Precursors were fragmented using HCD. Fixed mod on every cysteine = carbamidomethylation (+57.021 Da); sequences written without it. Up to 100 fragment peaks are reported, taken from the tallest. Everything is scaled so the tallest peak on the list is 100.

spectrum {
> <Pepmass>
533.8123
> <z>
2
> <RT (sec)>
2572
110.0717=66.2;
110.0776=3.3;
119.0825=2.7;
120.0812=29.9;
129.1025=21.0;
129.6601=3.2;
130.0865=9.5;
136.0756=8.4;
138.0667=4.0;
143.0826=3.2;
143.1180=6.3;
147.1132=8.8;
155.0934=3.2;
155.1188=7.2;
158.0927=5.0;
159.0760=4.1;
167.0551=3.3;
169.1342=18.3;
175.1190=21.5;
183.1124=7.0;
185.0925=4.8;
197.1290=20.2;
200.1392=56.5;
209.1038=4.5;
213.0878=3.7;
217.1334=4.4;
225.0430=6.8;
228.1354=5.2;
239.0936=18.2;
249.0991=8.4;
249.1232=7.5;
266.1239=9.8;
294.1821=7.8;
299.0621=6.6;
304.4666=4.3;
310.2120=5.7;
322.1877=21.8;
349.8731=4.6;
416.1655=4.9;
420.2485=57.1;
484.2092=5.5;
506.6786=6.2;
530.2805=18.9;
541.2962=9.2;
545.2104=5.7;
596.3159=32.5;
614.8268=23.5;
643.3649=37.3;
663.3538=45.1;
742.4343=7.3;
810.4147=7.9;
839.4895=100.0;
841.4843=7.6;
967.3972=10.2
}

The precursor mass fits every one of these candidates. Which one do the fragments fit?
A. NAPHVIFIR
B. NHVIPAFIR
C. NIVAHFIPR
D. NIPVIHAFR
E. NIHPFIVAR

D fits best. b and y ions matched to peaks: 1 for A, 1 for B, 4 for C, 8 for D and 4 for E.

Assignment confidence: very strong
Peaks accounted for:
110.07	H immonium
120.08	F immonium
158.09	y1-NH3
169.13	int. PV-CO
175.12	y1
197.13	int. PV
200.14	a2
209.10	int. HA
228.14	b2
310.21	int. IPV
322.19	y2
420.25	y7 2+
530.28	y4
643.36	y5
742.43	y6
839.49	y7